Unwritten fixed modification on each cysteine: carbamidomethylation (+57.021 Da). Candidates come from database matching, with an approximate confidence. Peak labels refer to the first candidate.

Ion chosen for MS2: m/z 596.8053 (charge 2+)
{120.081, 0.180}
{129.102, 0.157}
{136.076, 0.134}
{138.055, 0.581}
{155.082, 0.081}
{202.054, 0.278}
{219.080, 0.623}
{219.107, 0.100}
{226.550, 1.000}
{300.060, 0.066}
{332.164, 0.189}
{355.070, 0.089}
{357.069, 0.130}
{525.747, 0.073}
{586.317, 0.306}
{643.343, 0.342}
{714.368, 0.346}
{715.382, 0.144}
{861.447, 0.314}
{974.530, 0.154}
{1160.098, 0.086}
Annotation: 586.317 y6, 643.343 y7, 861.447 y9, 974.530 y10, 219.080 b2, 332.164 b3, 129.102 y1-H2O, 155.082 b2-CH4SO, 120.081 F immonium
Assignment: AM(ox)LFAGPPSTGK
Confidence: 0.90
Runners-up: none
Modified residues: oxidation on M2 | Calculated monoisotopic mass: 1191.5958 Da | Precursor error: +0.2 ppm | Explained intensity: 44% | Precursor neutral mass: 1191.596 Da | Order taken from the database: A1-M2, F4-A5, P7-K12

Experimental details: In terms of species, the sample is from Fomitopsis pinicola. Proteolysis: trypsin. The instrument was Orbitrap Exploris 480.